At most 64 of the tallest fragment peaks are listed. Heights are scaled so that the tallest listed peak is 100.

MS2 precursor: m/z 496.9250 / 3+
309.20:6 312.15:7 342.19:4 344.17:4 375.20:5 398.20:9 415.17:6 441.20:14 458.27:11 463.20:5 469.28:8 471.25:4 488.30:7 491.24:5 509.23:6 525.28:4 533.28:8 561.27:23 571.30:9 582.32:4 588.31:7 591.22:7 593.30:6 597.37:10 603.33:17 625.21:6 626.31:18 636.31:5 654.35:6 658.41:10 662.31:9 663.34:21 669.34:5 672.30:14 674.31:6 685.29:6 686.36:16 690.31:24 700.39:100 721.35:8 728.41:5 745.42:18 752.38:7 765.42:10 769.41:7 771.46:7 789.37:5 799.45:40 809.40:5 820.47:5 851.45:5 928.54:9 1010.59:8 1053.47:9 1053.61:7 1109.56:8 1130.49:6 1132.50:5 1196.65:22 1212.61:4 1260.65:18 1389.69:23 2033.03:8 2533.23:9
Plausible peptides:
#1 VEGEM(+15.99)KVPDVEIK	very strong
Mods: oxidation on M5
Formula: C64H109N15O23S
Calculated monoisotopic mass: 1487.7541 Da
Precursor mass error: -0.7 ppm
Matched intensity: 48%
Bonds covered: 7 of 12
Protein: Neuroblast differentiation-associated protein AHNAK (AHNAK, Q09666)
Neutral mass: 1487.753 Da
Order taken from the database: G3-E4, M5-K6, V10-K13
Explained peaks:
309.20 6 none
312.15 7 int. VPD
342.19 4 y6-NH3++
344.17 4 none
375.20 5 none
398.20 9 none
415.17 6 b4+
441.20 14 int. PDVE
458.27 11 none
463.20 5 none
469.28 8 none
471.25 4 none
488.30 7 y4+
491.24 5 prec-NH3+++
509.23 6 none
525.28 4 none
533.28 8 none
561.27 23 none
571.30 9 none
582.32 4 none
588.31 7 none
591.22 7 none
593.30 6 y10-H2O++
597.37 10 none
603.33 17 y5+
625.21 6 none
626.31 18 b6-CH4SO+
636.31 5 none
654.35 6 none
658.41 10 none
662.31 9 none
663.34 21 none
669.34 5 none
672.30 14 b6-H2O+
674.31 6 none
685.29 6 none
686.36 16 none
690.31 24 b6+
700.39 100 y6+
721.35 8 none
728.41 5 none
745.42 18 none
752.38 7 none
765.42 10 none
769.41 7 none
771.46 7 none
789.37 5 b7+
799.45 40 y7+
809.40 5 none
820.47 5 none
851.45 5 none
928.54 9 none
1010.59 8 y9-CH4SO+
1053.47 9 none
1053.61 7 none
1109.56 8 none
1130.49 6 none
1132.50 5 none
1196.65 22 y11-CH4SO+
1212.61 4 none
1260.65 18 y11+
1389.69 23 y12+
2033.03 8 none
2533.23 9 none

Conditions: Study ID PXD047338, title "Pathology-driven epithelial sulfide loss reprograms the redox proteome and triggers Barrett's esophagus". Sample species: Homo sapiens. The sample: material: esophageal biopsy. Enzyme used for proteolysis: trypsin. Mass spectrometer: timsTOF Pro 2.